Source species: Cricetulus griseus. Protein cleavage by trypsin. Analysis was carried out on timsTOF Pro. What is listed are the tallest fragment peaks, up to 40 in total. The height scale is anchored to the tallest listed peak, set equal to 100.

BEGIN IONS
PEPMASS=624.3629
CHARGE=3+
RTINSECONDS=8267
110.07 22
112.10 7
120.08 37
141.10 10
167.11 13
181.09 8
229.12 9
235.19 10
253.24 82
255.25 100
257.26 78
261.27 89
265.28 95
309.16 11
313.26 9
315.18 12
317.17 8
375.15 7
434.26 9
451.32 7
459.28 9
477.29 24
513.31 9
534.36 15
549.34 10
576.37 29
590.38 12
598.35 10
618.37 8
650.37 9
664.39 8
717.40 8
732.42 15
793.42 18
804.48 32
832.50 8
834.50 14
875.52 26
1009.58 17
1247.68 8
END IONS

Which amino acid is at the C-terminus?
K, lysine.

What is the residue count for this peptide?
12 residues in total.

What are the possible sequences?
[+304.2071]-TAVLDAVDALM[+15.9949]K[+304.2071], 99%

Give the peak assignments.
  451.32 y1
  459.28 b2-18
  477.29 b2
  534.36 y2-64
  576.37 b3
  598.35 y2
  618.37 prec-18^3
  804.48 b5
  875.52 b6

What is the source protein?
Ran GTPase-activating protein 1 (A0A8C2MHM4), residues 488 to 499 (other genes whose proteins hold it: 2).

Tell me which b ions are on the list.
b2, b3, b5 and b6.

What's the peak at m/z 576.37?
The ion observed at m/z 576.37 is b3. It represents the first 3 residues (TAV), charge 1+.